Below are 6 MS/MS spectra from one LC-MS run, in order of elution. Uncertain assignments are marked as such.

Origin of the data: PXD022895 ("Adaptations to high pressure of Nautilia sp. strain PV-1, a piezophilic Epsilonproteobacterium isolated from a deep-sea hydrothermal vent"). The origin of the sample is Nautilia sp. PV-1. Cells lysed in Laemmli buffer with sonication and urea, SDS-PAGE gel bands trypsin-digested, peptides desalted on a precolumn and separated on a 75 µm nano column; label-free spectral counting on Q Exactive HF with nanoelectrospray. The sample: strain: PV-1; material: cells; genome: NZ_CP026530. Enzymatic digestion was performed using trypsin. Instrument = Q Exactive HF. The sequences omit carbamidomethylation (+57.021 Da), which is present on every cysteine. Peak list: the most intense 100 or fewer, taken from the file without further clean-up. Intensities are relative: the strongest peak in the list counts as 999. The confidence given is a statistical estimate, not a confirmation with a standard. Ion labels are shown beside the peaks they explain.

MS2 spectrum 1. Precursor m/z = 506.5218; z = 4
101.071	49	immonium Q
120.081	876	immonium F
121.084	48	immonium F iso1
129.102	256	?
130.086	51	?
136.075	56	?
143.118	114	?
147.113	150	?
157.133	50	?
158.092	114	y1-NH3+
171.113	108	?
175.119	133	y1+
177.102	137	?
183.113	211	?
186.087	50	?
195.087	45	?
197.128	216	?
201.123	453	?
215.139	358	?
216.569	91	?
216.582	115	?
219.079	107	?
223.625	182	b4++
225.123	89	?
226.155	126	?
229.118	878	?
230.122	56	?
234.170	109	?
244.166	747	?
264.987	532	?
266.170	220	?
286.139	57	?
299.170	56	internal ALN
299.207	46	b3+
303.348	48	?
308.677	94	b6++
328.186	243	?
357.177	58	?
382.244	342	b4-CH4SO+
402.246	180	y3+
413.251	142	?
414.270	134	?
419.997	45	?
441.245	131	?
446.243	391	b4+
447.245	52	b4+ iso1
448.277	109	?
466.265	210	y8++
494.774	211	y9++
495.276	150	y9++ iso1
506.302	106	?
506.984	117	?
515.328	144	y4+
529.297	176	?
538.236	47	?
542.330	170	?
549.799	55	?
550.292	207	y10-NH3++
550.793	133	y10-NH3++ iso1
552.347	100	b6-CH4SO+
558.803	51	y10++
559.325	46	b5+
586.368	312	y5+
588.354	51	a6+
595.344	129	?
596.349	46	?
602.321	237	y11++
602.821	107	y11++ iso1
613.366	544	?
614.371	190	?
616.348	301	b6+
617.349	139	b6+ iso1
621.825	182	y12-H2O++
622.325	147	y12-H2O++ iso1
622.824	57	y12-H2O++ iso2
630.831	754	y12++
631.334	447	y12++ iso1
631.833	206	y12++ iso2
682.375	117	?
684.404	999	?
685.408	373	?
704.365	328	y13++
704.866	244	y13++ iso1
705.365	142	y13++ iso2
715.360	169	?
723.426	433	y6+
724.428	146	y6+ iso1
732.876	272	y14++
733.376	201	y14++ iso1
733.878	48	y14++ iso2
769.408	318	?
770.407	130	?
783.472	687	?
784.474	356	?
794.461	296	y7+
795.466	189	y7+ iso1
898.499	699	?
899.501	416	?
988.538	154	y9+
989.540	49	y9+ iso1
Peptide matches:
1. KVAM(+15.99)IGFGSQGHAHALNLR (confidence 99%)

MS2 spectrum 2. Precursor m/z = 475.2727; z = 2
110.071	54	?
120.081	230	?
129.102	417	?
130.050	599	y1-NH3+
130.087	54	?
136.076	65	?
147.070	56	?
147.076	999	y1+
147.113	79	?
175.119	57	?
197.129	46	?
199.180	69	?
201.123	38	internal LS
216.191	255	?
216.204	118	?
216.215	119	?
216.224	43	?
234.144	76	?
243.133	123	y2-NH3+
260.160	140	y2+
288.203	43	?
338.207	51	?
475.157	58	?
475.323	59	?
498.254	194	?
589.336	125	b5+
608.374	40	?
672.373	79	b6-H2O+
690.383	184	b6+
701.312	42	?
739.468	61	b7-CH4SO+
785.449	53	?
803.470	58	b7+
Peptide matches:
1. KM(+15.99)LSLTLQ (confidence 90%)

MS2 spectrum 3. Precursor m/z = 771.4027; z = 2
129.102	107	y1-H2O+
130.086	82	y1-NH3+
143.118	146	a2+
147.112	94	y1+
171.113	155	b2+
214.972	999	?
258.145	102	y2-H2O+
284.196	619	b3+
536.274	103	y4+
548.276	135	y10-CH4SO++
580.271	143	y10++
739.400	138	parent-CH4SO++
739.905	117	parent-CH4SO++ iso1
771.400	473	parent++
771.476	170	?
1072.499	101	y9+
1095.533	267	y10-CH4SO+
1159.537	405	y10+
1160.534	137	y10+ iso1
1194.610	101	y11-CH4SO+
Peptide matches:
1. GILVSGHNLDM(+15.99)LEK (confidence 90%)

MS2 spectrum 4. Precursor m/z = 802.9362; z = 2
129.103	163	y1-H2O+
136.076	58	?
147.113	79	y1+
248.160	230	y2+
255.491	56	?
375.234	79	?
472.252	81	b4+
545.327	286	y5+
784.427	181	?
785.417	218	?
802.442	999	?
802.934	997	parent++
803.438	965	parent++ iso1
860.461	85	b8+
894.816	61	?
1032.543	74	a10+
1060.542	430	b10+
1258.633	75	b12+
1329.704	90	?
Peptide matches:
1. SRLDAFGLAEPTVTK (confidence 90%)

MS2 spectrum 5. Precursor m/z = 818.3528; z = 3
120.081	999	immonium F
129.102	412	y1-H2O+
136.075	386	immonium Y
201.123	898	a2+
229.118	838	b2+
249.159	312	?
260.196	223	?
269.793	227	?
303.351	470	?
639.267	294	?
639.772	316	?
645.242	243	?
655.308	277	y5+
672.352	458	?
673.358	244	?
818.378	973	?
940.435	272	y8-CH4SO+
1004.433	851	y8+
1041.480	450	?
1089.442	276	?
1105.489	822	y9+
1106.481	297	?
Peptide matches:
1. VEEADENTGFNAATGEYVDM(+15.99)FK (confidence 60%)

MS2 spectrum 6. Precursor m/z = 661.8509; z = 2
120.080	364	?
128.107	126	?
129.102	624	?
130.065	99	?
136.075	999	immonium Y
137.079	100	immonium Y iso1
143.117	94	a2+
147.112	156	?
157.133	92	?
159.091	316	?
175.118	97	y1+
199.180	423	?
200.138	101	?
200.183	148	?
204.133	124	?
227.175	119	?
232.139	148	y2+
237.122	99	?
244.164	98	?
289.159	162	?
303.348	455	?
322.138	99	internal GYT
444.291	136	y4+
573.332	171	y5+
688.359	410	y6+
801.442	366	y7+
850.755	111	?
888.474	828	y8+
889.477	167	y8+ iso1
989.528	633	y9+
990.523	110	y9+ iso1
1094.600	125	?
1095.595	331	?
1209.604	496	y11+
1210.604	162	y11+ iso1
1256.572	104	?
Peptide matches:
1. IGYTSLDEVIGR (confidence 99%)